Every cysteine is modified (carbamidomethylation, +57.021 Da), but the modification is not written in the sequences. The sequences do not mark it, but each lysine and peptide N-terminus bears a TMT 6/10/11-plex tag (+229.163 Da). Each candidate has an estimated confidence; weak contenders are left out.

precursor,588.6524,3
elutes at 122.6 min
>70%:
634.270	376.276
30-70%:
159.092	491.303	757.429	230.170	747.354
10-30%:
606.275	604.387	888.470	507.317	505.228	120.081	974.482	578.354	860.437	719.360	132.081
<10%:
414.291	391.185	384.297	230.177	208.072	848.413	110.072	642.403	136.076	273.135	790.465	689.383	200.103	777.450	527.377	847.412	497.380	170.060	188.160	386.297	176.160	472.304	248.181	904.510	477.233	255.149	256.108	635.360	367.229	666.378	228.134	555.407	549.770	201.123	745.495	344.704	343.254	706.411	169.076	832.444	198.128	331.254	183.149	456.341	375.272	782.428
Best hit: CN[+0.9840]EIINWLDK 0.99
Modifications: deamidation on N2 | Precursor mass error: +1.4 ppm | Share of listed intensity explained: 64% | Bonds covered: 8 of 9 | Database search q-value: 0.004 | Species: Homo sapiens | Observed mass: 1762.935 Da
Fragment matches:
| m/z | ion |
|---|---|
| 159.092 | W immonium |
| 228.134 | int IN |
| 230.170 | tag ion |
| 376.276 | y1 |
| 477.233 | a2 |
| 491.303 | y2 |
| 505.228 | b2 |
| 604.387 | y3 |
| 606.275 | a3 |
| 634.270 | b3 |
| 719.360 | a4 |
| 747.354 | b4 |
| 790.465 | y4 |
| 832.444 | a5 |
| 860.437 | b5 |
| 904.510 | y5 |
| 974.482 | b6 |

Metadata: The analysed material came from Homo sapiens. Experimental condition: run type: fraction series; material: cells; fraction: 5. Proteins were cut into peptides with trypsin. Measured on Q Exactive HF (HCD).